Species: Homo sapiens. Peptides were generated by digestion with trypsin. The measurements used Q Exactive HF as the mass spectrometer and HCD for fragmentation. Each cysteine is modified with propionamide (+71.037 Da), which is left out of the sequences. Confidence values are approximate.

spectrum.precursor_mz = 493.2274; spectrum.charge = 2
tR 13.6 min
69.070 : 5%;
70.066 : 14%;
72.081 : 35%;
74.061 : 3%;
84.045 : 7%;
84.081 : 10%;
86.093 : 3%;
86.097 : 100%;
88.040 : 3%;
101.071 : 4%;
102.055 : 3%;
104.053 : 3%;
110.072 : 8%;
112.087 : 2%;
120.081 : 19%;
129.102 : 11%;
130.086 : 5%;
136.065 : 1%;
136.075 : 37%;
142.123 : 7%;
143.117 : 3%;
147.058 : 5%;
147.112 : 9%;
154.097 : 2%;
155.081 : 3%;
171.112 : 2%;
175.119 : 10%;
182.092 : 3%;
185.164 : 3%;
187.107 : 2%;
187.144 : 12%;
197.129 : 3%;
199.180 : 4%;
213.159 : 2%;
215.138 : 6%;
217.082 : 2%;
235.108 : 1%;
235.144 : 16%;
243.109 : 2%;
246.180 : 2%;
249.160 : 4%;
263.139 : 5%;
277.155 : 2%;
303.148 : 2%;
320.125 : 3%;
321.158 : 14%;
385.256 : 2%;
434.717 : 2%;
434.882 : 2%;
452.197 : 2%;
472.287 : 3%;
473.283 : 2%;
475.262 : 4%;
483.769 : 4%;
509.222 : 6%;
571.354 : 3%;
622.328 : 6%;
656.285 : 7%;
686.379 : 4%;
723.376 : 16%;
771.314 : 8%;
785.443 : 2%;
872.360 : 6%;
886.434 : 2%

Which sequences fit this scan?
ITDFGMCK (confident, 99%)

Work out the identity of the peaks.
74.061 is imm. T, 84.081 is imm. K-NH3, 86.097 is imm. L/I, 88.040 is imm. D, 104.053 is imm. M, 120.081 is imm. F, 129.102 is y1-H2O, 130.086 is y1-NH3, 147.112 is y1, 187.144 is a2, 197.129 is b2-H2O, 215.138 is b2, 217.082 is TD internal, 303.148 is y2-H2O, 320.125 is DFG internal, 321.158 is y2, 452.197 is y3, 509.222 is y4, 656.285 is y5, 771.314 is y6, 872.360 is y7
Probable co-eluting peptide: VYTFNSVR, 2+, precursor 493.26. Ions: 175.119 is y1, 263.139 is b2, 475.262 is y4, 622.328 is y5, 723.376 is y6, 886.434 is y7